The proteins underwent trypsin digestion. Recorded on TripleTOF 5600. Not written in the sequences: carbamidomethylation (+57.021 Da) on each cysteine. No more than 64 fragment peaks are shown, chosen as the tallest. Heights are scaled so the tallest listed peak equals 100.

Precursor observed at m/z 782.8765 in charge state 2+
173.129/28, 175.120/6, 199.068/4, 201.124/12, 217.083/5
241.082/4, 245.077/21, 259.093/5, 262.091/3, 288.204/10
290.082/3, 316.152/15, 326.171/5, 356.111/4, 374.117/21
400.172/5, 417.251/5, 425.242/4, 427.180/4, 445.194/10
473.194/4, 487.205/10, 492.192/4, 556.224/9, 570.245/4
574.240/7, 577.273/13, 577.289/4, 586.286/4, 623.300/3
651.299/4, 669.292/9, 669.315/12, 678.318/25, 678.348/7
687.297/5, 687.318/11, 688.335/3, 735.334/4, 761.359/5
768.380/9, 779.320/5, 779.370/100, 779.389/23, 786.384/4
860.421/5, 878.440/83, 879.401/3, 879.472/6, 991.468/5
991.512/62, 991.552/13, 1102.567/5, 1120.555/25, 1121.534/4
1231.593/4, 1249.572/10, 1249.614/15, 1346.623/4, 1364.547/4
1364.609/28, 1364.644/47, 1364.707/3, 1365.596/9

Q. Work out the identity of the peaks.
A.
* 175.120 = y1
* 288.204 = y2
* 417.251 = y3
* 577.273 = y4
* 678.318 = y5
* 779.370 = y6
* 878.440 = y7
* 991.512 = y8
* 1120.555 = y9
* 1249.614 = y10
* 1364.644 = y11
* 201.124 = b2
* 316.152 = b3
* 445.194 = b4
* 574.240 = b5
* 687.318 = b6
* 786.384 = b7
* 761.359 = y6-H2O
* 860.421 = y7-H2O
* 1102.567 = y9-H2O
* 1231.593 = y10-H2O
* 1346.623 = y11-H2O
* 427.180 = b4-H2O
* 556.224 = b5-H2O
* 669.315 = b6-H2O
* 768.380 = b7-H2O
* 173.129 = a2
* 217.083 = int(DE-CO)
* 241.082 = int(EE-H2O)
* 245.077 = int(DE)
* 259.093 = int(EE)
* 290.082 = int(CE)
* 356.111 = int(DEE-H2O)
* 374.117 = int(DEE)
* 487.205 = int(DEEL)

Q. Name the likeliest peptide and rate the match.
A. TVDEELVTTCELR
Probability correct: 0.99